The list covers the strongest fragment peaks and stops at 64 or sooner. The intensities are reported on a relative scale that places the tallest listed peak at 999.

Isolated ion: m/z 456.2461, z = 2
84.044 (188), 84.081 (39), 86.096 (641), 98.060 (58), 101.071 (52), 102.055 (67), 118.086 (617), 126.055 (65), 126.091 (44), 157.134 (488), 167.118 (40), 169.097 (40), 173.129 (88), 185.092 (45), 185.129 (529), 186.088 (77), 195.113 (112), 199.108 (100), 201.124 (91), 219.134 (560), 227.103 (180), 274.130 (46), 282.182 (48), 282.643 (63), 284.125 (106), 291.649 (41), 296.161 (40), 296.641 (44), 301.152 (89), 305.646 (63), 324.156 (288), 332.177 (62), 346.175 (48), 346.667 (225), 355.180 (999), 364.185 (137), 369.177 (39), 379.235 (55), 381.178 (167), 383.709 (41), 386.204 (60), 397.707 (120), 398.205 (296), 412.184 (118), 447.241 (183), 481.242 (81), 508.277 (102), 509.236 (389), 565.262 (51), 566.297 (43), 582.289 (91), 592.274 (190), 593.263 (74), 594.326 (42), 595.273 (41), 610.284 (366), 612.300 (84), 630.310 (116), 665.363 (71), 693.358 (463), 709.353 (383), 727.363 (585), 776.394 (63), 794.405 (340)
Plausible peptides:
1) LAPPEGQTV [0.99]
Chemical formula: C40H66N10O14
Monoisotopic mass: 910.4760 Da
Bond coverage: 6 of 8
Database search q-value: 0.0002
Order not fixed by the main ion series: L1-A2, G6-Q7
Identified fragments:
118.086 y1
219.134 y2
630.310 y6
727.363 y7
185.129 b2
282.182 b3
379.235 b4
508.277 b5
693.358 b7
794.405 b8
201.124 y2-H2O
386.204 y4-H2O
612.300 y6-H2O
709.353 y7-H2O
167.118 b2-H2O
776.394 b8-H2O
157.134 a2
665.363 a7
447.241 parent-H2O++
169.097 internal AP
186.088 internal GQ
195.113 internal PP
199.108 internal PE-CO
227.103 internal PE
284.125 internal PEG
324.156 internal PPE
381.178 internal PPEG
412.184 internal PEGQ
509.236 internal PPEGQ
610.284 internal PPEGQT
84.044 immonium E-H2O
86.096 immonium L/I
101.071 immonium Q
102.055 immonium E

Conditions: The biological material was derived from Homo sapiens. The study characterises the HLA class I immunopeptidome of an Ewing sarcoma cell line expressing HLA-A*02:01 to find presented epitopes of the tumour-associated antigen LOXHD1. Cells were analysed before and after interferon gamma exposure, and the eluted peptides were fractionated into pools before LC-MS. Sample details: run type: fraction series; strain: SK-N-MC expressing HLA-A*02:01; material: cells; health: Ewing sarcoma; treatment: interferon gamma; dose: 100 IU/mL; time: 24 h; extract: HLA class I peptides (bb7.2 immunoprecipitation); fraction: 1. Proteolytic digestion was not part of the sample preparation. Peptides were fragmented with HCD and the spectra were recorded on Orbitrap Fusion.